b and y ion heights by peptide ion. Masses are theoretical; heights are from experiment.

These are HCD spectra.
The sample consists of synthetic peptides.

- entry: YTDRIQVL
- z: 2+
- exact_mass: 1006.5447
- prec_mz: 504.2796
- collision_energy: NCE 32
Product m/z, I(rel) (%), annotation
132.102, 29, y1
231.170, 19, y2
265.118, 10, b2
268.627, 2, b4++
325.169, 2, b5++
389.198, 15, b6++
438.732, 1, b7++
536.246, 19, b4
628.414, 7, y5
649.330, 21, b5
743.441, 44, y6
777.389, 100, b6
844.489, 50, y7
876.457, 27, b7

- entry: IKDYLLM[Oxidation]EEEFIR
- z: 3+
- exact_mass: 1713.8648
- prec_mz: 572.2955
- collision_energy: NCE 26
Product m/z, I(rel) (%), annotation
175.119, 18, y1
242.186, 9, b2
288.203, 10, y2
317.184, 3, b5++
357.213, 5, b3
373.726, 6, b6++
411.703, 1, y6++
435.271, 29, y3
447.244, 14, b7++
485.221, 57, y7++
511.765, 7, b8++
520.277, 13, b4
541.763, 33, y8++
564.314, 63, y4
576.286, 4, b9++
598.305, 8, y9++
633.361, 45, b5
640.808, 2, b10++
679.837, 1, y10++
693.357, 45, y5
737.350, 3, y11++
746.445, 49, b6
801.398, 25, y12++
822.399, 100, y6
893.480, 9, b7
969.435, 31, y7
1022.523, 7, b8
1082.519, 5, y8
1151.565, 2, b9

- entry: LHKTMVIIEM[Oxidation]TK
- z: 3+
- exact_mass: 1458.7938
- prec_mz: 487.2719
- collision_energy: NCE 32
Product m/z, I(rel) (%), annotation
147.113, 15, y1
248.160, 13, y2
251.150, 37, b2
306.170, 2, b5++
319.165, 5, y5++
355.705, 9, b6++
379.245, 6, b3
395.196, 22, y3
412.247, 6, b7++
480.293, 9, b4
524.238, 59, y4
605.333, 4, y10++
611.333, 15, b5
637.323, 100, y5
657.351, 2, b11++
673.862, 5, y11++
710.402, 39, b6
750.407, 37, y6
823.486, 11, b7
849.475, 5, y7
980.516, 1, y8
1081.563, 3, y9

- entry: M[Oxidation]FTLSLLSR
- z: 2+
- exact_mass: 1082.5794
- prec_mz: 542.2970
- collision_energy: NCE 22
Product m/z, I(rel) (%), annotation
175.119, 6, y1
262.151, 30, y2
295.111, 84, b2
375.235, 61, y3
396.159, 33, b3
488.319, 39, y4
509.243, 12, b4
575.351, 91, y5
596.275, 16, b5
688.435, 65, y6
709.359, 12, b6
789.483, 100, y7
822.443, 8, b7
936.551, 13, y8

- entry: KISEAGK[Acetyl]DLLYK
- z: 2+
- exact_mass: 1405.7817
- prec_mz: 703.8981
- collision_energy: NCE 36
Product m/z, I(rel) (%), annotation
147.113, 50, y1
242.186, 21, b2
310.176, 84, y2
329.218, 3, b3
423.260, 21, y3
436.230, 5, b8++
458.261, 5, b4
529.298, 5, b5
536.344, 37, y4
651.371, 26, y5
756.425, 5, b7
821.477, 5, y6
871.452, 53, b8
878.498, 32, y7
949.535, 34, y8
984.536, 32, b9
1078.578, 13, y9
1097.620, 18, b10
1165.610, 100, y10
1278.694, 26, y11

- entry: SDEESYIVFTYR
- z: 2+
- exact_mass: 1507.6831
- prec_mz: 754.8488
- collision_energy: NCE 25
Product m/z, I(rel) (%), annotation
175.119, 5, y1
203.066, 27, b2
332.109, 29, b3
338.182, 13, y2
439.230, 31, y3
461.151, 22, b4
548.183, 13, b5
586.298, 84, y4
653.819, 3, y10++
685.367, 100, y5
711.247, 17, b6
798.451, 89, y6
824.331, 15, b7
923.399, 8, b8
961.514, 59, y7
1048.546, 79, y8
1070.468, 2, b9
1177.589, 31, y9
1306.631, 8, y10

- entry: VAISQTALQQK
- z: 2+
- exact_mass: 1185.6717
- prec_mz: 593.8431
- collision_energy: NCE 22
Product m/z, I(rel) (%), annotation
147.113, 11, y1
171.113, 44, b2
275.171, 17, y2
284.197, 32, b3
371.229, 14, b4
403.230, 26, y3
408.732, 5, y7++
452.248, 9, y8++
499.287, 14, b5
508.790, 77, y9++
516.314, 24, y4
544.309, 12, y10++
587.351, 27, y5
600.335, 9, b6
671.372, 11, b7
688.399, 46, y6
784.456, 11, b8
816.457, 27, y7
903.489, 100, y8
912.515, 9, b9
1016.573, 33, y9
1040.573, 6, b10
1087.611, 6, y10

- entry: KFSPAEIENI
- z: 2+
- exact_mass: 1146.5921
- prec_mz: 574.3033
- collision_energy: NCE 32
Product m/z, I(rel) (%), annotation
132.102, 57, y1
246.145, 82, y2
266.150, 2, b5++
276.171, 14, b2
330.671, 7, b6++
363.203, 36, b3
375.187, 10, y3
387.213, 7, b7++
451.735, 3, b8++
460.255, 3, b4
488.271, 4, y4
508.756, 1, b9++
531.293, 21, b5
660.335, 100, b6
773.419, 58, b7
785.404, 5, y7
902.462, 38, b8
1016.505, 21, b9

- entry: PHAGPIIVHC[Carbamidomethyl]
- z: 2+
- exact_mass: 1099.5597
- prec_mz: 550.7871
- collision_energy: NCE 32
Product m/z, I(rel) (%), annotation
179.048, 11, y1
235.119, 100, b2
306.156, 13, b3
316.107, 72, y2
343.703, 1, b7++
363.178, 8, b4
415.176, 21, y3
460.230, 2, b5
461.767, 8, b9++
502.261, 55, y9++
528.260, 7, y4
573.314, 6, b6
641.344, 1, y5
686.398, 15, b7
738.397, 9, y6
785.467, 25, b8
795.418, 25, y7
866.455, 44, y8
922.526, 2, b9

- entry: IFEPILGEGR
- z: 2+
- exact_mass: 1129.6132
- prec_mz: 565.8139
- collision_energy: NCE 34
Product m/z, I(rel) (%), annotation
175.119, 4, y1
232.140, 8, y2
261.160, 30, b2
361.183, 2, y3
371.216, 13, y7++
390.202, 4, b3
418.204, 25, y4
531.289, 28, y5
644.373, 9, y6
741.425, 100, y7
870.468, 34, y8
1017.536, 12, y9

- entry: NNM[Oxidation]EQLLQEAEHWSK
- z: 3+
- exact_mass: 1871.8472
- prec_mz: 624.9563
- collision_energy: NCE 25
Product m/z, I(rel) (%), annotation
147.113, 8, y1
229.093, 30, b2
234.145, 14, y2
279.145, 5, y4++
376.129, 16, b3
379.185, 8, y6++
420.224, 22, y3
443.706, 14, y7++
505.171, 3, b4
507.736, 32, y8++
557.283, 19, y4
564.278, 46, y9++
620.820, 41, y10++
633.230, 19, b5
684.849, 35, y11++
686.326, 14, y5
746.314, 41, b6
749.370, 84, y12++
757.363, 32, y6
822.888, 100, y13++
859.398, 11, b7
879.909, 16, y14++
886.405, 49, y7
1014.464, 32, y8
1127.548, 11, y9
1240.632, 3, y10

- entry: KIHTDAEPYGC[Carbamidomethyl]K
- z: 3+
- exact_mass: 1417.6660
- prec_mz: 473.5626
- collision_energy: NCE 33
Product m/z, I(rel) (%), annotation
147.113, 7, y1
242.186, 1, b2
298.164, 16, b5++
307.143, 16, y2
312.644, 64, y5++
333.682, 16, b6++
364.165, 47, y3
379.245, 8, b3
398.203, 13, b7++
446.730, 4, b8++
480.293, 2, b4
527.228, 55, y4
589.251, 2, y10++
595.320, 8, b5
624.281, 100, y5
666.357, 18, b6
753.324, 2, y6
795.400, 14, b7
824.361, 3, y7
939.388, 1, y8